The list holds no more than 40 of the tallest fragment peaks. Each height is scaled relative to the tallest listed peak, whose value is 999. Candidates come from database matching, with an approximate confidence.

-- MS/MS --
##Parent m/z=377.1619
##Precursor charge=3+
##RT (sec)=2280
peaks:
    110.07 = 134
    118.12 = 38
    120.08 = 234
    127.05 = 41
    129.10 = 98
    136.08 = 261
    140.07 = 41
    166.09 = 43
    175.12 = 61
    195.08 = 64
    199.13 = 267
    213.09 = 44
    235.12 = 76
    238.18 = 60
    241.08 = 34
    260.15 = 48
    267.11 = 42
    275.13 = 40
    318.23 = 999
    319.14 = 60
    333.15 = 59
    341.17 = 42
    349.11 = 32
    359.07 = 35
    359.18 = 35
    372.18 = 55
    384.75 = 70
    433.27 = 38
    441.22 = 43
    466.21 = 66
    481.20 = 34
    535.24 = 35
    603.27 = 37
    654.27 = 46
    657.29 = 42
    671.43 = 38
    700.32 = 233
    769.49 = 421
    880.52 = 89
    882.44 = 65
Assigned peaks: y(1) +F = 166.09; y(3) +HY = 466.21; y(4) +H = 603.27; y(5) +P = 700.32; b(2)-H2O = 241.08; internal PHH = 372.18; internal PHHY = 535.24; immonium H = 110.07; immonium F = 120.08; immonium Y = 136.08
Top hit: EEGNPHHYF (firm)
Modified residues: none | Theoretical neutral mass: 1128.4625 Da | Mass error: +1.2 ppm | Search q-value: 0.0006 | Source protein: rRNA-processing protein UTP23 homolog (UTP23, Q9BRU9) | Residues: 109-117 | Taxon: Homo sapiens | Neutral mass: 1128.464 Da | Residues whose order the peaks leave open: E1-N4, H7-Y8

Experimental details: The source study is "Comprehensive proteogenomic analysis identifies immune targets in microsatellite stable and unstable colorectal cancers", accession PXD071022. Species sampled: Homo sapiens. Experimental condition: material: primary tumor tissue (colon); clinical group: colorectal adenocarcinoma; extract: HLA class I peptides (W6/32 immunoprecipitation). No protease was added before measurement. Spectra were acquired on Orbitrap Ascend.